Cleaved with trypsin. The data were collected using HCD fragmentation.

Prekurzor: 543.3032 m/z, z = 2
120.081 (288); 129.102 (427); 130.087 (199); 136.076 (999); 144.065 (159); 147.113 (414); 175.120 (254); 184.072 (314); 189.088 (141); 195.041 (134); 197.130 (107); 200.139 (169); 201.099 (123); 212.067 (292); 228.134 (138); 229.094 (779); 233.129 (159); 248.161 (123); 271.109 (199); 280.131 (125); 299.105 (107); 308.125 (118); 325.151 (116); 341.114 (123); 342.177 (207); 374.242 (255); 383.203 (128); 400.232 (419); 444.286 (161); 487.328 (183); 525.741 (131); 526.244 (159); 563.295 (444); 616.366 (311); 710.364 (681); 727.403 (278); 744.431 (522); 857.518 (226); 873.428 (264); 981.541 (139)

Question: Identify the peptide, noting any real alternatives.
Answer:
1) NNIQELNIK (confidence 99%)

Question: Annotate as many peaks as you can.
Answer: y1 at 147.11; y3 at 374.24; y4 at 487.33; y5 at 616.37; y6 at 744.43; y7 at 857.52; b2 at 229.09; b3 at 342.18; y1-H2O at 129.10; y1-NH3 at 130.09; y6-NH3 at 727.40; b2-NH3 at 212.07; b3-NH3 at 325.15; a2 at 201.10
Probably mixed in: NPYFYPQR/2 at m/z 542.77, with y1 at 175.12; y3 at 400.23; y4 at 563.30; y5 at 710.36; y6 at 873.43